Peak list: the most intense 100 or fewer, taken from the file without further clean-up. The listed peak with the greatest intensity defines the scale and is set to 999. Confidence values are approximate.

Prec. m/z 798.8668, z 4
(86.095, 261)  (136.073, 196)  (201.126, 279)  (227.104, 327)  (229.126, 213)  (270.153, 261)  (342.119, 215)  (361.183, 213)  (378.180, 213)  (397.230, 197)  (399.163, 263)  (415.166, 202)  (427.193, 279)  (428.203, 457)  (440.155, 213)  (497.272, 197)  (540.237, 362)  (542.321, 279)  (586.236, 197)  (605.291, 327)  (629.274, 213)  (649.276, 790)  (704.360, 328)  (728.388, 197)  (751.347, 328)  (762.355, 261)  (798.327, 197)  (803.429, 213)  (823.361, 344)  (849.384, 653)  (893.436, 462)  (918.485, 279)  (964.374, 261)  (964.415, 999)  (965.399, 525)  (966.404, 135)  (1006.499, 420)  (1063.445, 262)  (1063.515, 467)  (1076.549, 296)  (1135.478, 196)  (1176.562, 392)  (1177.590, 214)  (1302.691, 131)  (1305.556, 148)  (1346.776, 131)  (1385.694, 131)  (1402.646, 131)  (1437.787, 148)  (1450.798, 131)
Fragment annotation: {"649.276": "y5", "762.355": "y6 +I", "849.384": "y7 +S", "964.415": "y8 +D", "1176.562": "y10 +LV", "1402.646": "y12 +PE", "704.360": "b6", "803.429": "b7 +V", "229.126": "y2-17", "86.095": "imm L/I", "136.073": "imm Y"}
Match: EQVALYVDLDDVAEDDPELVDSIC(cam)ENAR, probability 90%
Modified residues: carbamidomethylation on C24
Calculated monoisotopic mass: 3191.4452 Da
Matched intensity: 31%
Backbone bonds with an ion: 8 of 27
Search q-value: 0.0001
Measured neutral mass: 3191.438 Da
Order not shown by the fragments: E1-Y6, D8-D16, P17-E18, L19-V20, C24-R28

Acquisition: Sample origin: Homo sapiens. Sample details: strain: induced pluripotent stem cell line 606A1, passage 46; material: cell lysate. Proteins were cut into peptides with trypsin. Instrument used: TripleTOF 5600.